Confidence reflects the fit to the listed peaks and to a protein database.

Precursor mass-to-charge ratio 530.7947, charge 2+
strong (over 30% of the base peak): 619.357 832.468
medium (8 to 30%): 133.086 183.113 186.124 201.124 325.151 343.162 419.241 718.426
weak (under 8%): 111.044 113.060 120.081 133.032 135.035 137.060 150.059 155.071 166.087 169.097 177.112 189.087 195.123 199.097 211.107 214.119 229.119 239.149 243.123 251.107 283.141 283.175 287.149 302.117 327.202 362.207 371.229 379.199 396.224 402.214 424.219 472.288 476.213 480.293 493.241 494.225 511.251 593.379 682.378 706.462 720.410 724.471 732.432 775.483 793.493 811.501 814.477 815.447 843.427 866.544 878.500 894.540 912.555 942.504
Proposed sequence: EVNVSLPRF
Match probability: 99%
Theoretical neutral mass: 1059.5713 Da
Bond coverage: 5 of 8
Source protein: Leukocyte elastase inhibitor (SERPINB1, P30740)
Taxon: Homo sapiens
Observed mass: 1059.575 Da
Peak identities: F immonium 120.081, y_1 166.087, int(VN-CO) 186.124, a_2 201.124, b_2-H2O 211.107, int(VN) 214.119, b_2 229.119, b_3-H2O 325.151, b_3 343.162, y_3-NH3 402.214, y_3 419.241, b_4-H2O 424.219, b_5-H2O 511.251, y_5 619.357, y_6 718.426, y_7-NH3 815.447, y_7 832.468

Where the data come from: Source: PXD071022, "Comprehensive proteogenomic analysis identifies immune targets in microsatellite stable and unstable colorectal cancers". Sampled organism(s): Homo sapiens. Sample details: material: primary tumor tissue (colon); clinical group: colorectal adenocarcinoma; extract: HLA class I peptides (W6/32 immunoprecipitation). The experiment did not involve protease digestion of the sample. The instrument used was Orbitrap Ascend.